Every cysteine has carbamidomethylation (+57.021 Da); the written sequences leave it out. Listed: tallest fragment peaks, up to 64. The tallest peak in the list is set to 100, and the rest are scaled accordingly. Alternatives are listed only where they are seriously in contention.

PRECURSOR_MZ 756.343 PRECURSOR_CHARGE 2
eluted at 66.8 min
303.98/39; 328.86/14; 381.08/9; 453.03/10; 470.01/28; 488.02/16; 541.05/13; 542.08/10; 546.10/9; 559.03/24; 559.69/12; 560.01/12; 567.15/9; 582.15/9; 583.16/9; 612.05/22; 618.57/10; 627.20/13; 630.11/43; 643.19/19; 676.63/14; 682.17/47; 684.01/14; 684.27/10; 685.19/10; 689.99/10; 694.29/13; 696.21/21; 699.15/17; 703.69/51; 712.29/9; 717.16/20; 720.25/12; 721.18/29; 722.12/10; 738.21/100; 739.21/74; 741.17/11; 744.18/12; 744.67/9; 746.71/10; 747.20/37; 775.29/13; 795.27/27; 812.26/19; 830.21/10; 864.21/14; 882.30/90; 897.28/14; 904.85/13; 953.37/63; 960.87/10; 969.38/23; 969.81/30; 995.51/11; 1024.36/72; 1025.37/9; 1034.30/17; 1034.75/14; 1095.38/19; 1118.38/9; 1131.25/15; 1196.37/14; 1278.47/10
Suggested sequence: DAETAAASLDDAFSK
Conf.: very high, 99%
Mods: none; Calculated mass: 1510.6787 Da; Matched intensity: 46%; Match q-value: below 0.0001; Protein match: Cell division protein FtsQ (ftsQ, A0AAE2SX31); Protein positions: 198-212; Residues whose order the peaks leave open: D1-E3, D11-A12, S14-K15
What each peak is: 381.08 -> y3, 470.01 -> b5-18, 488.02 -> b5, 541.05 -> b6-18, 559.03 -> b6, 567.15 -> y5, 612.05 -> b7-18, 630.11 -> b7, 682.17 -> y6, 699.15 -> b8-18, 717.16 -> b8, 747.20 -> p-18^2+, 795.27 -> y7, 812.26 -> b9-18, 830.21 -> b9, 882.30 -> y8, 953.37 -> y9, 1024.36 -> y10, 1025.37 -> y10 M+1, 1095.38 -> y11, 1131.25 -> b12, 1196.37 -> y12, 1278.47 -> b13

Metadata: The sample was taken from Rhizobium cf. leguminosarum. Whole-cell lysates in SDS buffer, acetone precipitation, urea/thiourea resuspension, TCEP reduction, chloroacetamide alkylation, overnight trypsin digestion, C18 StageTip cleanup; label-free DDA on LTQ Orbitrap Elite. Sample details: material: whole cell lysate; treatment: sulfoquinovose. Proteins were cut into peptides with trypsin. Data were collected with CID fragmentation on LTQ Orbitrap Elite. Fragment masses are of low resolution, good to about 0.5 m/z.